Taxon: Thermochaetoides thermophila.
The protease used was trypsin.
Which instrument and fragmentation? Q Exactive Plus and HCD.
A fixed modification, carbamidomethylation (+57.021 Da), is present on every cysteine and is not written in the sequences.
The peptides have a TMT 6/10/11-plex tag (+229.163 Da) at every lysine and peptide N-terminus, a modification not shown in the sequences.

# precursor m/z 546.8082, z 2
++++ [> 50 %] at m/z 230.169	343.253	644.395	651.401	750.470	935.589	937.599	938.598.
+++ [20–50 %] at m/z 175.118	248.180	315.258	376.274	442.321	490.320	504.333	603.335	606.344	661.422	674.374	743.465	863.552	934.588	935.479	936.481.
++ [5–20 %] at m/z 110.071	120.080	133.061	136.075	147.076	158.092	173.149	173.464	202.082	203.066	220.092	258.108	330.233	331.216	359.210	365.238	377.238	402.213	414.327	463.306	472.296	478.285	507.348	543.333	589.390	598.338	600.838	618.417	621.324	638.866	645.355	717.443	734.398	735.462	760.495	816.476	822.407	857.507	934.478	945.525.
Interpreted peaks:
175.12: y1 +R
621.32: y5
734.40: y6 +I
359.21: b1 +E
472.30: b2 +I
603.34: b3 +M
674.37: b4 +A
158.09: y1-NH3
402.21: y3-NH3
331.22: a1
120.08: immonium F
230.17: intact tag
Assignment: EIMAPFR (90%)
Modified residues: only the fixed ones | Calculated monoisotopic mass: 1091.6000 Da | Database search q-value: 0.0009 | Neutral mass: 1091.602 Da